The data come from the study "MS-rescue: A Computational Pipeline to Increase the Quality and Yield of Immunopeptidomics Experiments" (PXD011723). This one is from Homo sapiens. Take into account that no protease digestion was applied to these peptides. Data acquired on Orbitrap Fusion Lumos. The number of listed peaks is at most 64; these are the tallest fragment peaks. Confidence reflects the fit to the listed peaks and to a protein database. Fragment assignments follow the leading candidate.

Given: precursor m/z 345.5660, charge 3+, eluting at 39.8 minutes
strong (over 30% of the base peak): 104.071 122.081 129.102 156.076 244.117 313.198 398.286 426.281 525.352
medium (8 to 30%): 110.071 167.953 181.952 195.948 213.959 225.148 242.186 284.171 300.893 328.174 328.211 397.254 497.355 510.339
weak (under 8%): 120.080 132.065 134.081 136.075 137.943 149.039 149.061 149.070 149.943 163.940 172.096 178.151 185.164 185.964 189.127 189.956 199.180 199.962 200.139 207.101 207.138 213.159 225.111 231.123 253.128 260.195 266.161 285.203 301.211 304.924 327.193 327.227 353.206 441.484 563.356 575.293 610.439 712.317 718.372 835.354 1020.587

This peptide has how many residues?
A total of 9 residues.

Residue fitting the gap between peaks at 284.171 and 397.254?
Here the gap is 113.083, a match for leucine or isoleucine (L/I) with its residue mass of 113.084.

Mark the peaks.
immonium H 110.071
b2-NH3^2+ 120.080
y1 156.076
y2-H2O 266.161
y2 284.171
a3 285.203
b3 313.198
y3 397.254
a4 398.286
b4 426.281
a5 497.355
y4 510.339
b5 525.352

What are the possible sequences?
RVGLVLLKH
Probability correct: 99%

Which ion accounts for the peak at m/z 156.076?
The ion observed at m/z 156.076 is y1. It represents the last residue (H), charge 1+.

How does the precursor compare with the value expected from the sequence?
Error +0.1 ppm vs. calculated m/z 345.5660.

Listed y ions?
y1, y2, y3 and y4.

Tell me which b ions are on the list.
b3, b4 and b5.